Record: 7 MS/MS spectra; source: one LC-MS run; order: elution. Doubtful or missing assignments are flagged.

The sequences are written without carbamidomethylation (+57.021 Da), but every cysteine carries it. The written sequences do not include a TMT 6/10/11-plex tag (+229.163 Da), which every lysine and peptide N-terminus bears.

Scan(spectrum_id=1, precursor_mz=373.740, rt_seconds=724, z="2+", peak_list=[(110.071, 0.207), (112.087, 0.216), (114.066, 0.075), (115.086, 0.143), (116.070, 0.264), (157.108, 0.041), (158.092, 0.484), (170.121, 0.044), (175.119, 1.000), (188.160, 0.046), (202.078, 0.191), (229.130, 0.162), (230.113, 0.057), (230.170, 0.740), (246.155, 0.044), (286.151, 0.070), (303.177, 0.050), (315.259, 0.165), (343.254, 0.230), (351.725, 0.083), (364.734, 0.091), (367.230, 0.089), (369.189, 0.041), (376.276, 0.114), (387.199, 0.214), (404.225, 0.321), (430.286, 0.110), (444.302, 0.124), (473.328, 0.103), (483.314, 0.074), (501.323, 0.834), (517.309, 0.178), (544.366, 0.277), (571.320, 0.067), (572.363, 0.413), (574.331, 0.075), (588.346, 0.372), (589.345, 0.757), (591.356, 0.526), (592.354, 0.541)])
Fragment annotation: none made
Likeliest peptide: no reliable match

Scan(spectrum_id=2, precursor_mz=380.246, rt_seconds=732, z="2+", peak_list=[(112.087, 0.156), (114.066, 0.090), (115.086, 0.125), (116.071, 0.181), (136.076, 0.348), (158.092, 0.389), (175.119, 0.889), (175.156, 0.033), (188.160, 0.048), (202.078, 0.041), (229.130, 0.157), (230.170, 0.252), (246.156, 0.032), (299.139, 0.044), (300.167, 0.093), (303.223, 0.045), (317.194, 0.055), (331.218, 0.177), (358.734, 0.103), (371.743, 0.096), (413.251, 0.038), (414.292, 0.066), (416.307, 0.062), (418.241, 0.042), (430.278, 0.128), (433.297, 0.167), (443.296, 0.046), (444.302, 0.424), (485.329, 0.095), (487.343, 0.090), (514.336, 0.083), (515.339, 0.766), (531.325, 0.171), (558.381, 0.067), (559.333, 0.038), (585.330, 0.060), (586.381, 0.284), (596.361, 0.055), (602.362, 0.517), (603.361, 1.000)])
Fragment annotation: none made
Likeliest peptide: unassigned

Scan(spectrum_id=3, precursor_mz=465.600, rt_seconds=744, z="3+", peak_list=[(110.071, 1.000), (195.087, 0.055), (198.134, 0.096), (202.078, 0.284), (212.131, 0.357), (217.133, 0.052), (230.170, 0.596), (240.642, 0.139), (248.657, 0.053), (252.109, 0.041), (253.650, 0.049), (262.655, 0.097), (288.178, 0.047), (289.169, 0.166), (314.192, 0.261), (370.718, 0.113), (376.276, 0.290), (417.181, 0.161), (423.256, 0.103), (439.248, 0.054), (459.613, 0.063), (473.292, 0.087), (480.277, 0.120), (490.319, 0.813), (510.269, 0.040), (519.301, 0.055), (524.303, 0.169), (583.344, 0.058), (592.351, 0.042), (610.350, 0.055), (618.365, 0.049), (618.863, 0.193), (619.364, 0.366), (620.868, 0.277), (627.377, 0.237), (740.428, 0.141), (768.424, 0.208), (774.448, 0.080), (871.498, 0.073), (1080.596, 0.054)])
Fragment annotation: none made
Likeliest peptide: unassigned

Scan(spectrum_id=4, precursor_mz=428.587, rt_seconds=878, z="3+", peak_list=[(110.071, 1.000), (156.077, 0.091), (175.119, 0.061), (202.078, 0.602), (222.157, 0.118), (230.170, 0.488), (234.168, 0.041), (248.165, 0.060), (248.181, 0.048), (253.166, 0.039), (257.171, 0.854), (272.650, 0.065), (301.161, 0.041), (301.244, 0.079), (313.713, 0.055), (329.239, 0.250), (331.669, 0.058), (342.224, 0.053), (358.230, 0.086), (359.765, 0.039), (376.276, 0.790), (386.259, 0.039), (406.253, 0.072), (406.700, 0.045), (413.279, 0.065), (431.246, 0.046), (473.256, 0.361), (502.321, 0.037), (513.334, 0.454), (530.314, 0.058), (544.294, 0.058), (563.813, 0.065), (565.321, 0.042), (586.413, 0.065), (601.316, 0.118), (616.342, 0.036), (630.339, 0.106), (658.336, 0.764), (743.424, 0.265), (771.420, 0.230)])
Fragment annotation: none made
Likeliest peptide: not identified

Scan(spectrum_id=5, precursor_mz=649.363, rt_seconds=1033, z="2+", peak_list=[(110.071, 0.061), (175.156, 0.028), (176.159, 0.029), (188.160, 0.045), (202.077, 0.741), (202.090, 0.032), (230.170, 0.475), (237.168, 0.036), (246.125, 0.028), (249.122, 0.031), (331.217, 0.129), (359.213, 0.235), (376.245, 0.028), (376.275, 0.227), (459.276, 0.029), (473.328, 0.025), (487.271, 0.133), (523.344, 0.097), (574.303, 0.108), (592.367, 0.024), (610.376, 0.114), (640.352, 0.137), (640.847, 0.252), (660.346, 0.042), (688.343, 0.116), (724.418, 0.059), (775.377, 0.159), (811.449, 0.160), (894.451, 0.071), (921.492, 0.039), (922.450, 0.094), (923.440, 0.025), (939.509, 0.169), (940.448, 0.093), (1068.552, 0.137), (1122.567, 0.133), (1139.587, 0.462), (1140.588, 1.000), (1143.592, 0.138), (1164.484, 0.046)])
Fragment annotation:
230.17  cleaved tag
331.22  a1
359.21  b1
376.28  y1
523.34  y2
574.30  b3
592.37  y3-H2O
610.38  y3
640.35  parent-H2O²⁺
640.85  parent-NH3²⁺
660.35  a4
688.34  b4
724.42  y4
775.38  b5
894.45  a6
921.49  y6-H2O
922.45  b6
939.51  y6
Likeliest peptide: ENTNSFK
Est. probability: 0.85
Lower-ranked matches: anything else (0.15)

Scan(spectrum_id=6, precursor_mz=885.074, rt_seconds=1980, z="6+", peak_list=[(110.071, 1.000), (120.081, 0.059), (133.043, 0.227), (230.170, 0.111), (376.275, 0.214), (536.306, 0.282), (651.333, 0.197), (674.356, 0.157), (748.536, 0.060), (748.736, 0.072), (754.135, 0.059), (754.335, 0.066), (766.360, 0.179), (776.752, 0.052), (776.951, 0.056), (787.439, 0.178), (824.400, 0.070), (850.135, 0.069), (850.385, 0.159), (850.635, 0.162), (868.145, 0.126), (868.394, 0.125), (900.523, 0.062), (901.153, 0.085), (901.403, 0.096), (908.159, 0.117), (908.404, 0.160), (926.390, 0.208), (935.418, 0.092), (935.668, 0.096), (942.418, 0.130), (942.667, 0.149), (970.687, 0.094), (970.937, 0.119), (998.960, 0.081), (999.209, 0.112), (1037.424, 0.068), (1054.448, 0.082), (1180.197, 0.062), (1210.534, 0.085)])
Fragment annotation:
110.07  imm H
120.08  imm F
133.04  imm C(cam)
230.17  cleaved tag
376.28  y1
536.31  y2
651.33  y3
674.36  b4
766.36  y4
787.44  b5
824.40  b17³⁺
900.52  b6
926.39  y5
1037.42  y23³⁺
1054.45  y6
Likeliest peptide: ITDDIIAQCHQCGKPCDNHTNCANDACHLLFIQCDDCK
Est. probability: 0.90

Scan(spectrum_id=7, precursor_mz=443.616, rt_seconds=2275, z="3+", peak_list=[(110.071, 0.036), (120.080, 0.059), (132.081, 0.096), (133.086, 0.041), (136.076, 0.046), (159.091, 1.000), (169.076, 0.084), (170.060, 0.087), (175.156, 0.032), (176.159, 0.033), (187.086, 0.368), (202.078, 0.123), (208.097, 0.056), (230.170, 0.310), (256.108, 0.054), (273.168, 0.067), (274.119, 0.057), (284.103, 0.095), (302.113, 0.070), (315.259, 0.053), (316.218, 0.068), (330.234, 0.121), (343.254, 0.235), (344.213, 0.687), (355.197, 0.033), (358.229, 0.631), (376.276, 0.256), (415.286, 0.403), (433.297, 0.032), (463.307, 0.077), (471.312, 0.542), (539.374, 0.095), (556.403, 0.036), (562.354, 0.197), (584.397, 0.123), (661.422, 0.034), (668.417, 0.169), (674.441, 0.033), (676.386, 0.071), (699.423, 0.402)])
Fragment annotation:
159.09  imm W
230.17  cleaved tag
273.17  y2-NH3²⁺
315.26  a1
343.25  b1
376.28  y1
539.37  b3
562.35  y2
661.42  y3
668.42  b4
Likeliest peptide: IPVEVWK
Est. probability: 0.75
Lower-ranked matches: anything else (0.25)

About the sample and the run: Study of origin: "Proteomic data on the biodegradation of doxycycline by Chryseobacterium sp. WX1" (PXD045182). The analysed material came from Chryseobacterium sp. P567. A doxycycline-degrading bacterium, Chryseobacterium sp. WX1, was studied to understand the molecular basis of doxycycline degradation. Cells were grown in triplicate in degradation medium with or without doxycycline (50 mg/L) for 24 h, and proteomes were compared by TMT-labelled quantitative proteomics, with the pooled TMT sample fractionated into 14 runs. Sample details: strain: WX1; material: cells; time: 24 h; medium: doxycycline degradation medium. Digestion protease: trypsin. The spectra come from Orbitrap Exploris 480, and fragmentation was by HCD.